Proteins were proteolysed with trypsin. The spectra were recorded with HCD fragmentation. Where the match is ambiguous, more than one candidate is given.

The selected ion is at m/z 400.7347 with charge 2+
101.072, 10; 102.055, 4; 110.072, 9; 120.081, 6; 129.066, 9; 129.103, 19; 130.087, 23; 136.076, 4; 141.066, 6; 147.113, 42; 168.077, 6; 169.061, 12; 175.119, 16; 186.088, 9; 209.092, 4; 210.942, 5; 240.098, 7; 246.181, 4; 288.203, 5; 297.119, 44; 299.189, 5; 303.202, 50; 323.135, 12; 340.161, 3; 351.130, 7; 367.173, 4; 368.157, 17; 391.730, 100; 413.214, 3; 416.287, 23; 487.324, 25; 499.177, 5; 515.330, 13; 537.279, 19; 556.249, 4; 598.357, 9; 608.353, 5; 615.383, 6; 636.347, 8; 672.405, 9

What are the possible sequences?
QGQALGVK
P(correct): 0.99

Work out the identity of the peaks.
147.113 y_1
246.181 y_2
303.202 y_3
416.287 y_4
487.324 y_5
615.383 y_6
672.405 y_7
186.088 b_2
129.103 y_1-H2O
130.087 y_1-NH3
598.357 y_6-NH3
168.077 b_2-H2O
169.061 b_2-NH3
297.119 b_3-NH3
367.173 b_4-H2O
368.157 b_4-NH3
537.279 b_6-H2O
636.347 b_7-H2O
101.072 a_1
391.730 p-H2O^2

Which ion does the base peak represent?
That's p-H2O^2 at m/z 391.730, in other words the whole peptide after loss of water.

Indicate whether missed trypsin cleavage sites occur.
No site was missed.

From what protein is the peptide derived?
RIMS-binding protein 3A (RIMBP3, Q9UFD9), residues 1408 to 1415; number of other genes with the same peptide: 2.